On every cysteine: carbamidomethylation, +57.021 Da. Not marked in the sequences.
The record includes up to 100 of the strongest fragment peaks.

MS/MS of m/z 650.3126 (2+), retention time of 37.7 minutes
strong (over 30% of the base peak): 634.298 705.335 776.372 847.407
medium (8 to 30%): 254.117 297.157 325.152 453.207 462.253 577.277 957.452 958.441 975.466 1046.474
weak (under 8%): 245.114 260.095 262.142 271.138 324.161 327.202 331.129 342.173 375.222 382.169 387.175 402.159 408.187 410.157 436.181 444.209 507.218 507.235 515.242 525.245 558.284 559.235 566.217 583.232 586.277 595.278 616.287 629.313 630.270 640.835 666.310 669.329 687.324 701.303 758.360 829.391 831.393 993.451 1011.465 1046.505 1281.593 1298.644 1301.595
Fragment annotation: 245.114 = y2-NH3+, 262.142 = y2+, 271.138 = int. AAQ, 325.152 = b4+, 342.173 = int. AAAQ, 375.222 = y3+, 436.181 = b5-NH3+, 453.207 = b5+, 462.253 = y4+, 507.218 = b6-NH3+, 515.242 = y11-NH3++, 577.277 = y5+, 586.277 = y13-NH3++, 595.278 = b7+, 616.287 = y6-H2O+, 634.298 = y6+, 666.310 = b8+, 687.324 = y7-H2O+, 705.335 = y7+, 758.360 = y8-H2O+, 776.372 = y8+, 829.391 = y9-H2O+, 847.407 = y9+, 957.452 = y10-H2O+, 958.441 = y10-NH3+, 975.466 = y10+, 1046.505 = y11+
Peptide candidates:
- [Gln->pyro-Glu]-QAAAQAAAGDSLDK (prob. 99%)
Mods: cyclisation to pyroglutamate on the N-terminus; Chemical formula: C53H86N16O22; Theoretical neutral mass: 1298.6103 Da; Precursor error: +0.3 ppm; Matched intensity: 81%; Cleavages seen: 10 of 13; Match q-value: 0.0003; Protein match: Signal peptidase I (lepB, P00803); Taxon: Escherichia coli

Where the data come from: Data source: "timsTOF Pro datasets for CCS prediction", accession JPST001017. Source species: Escherichia coli. Sample conditions: run type: fraction series; extract: tryptic digest, SCX StageTip fractionation; fraction: SCX fraction 1. The protease used was trypsin. Which instrument? timsTOF Pro.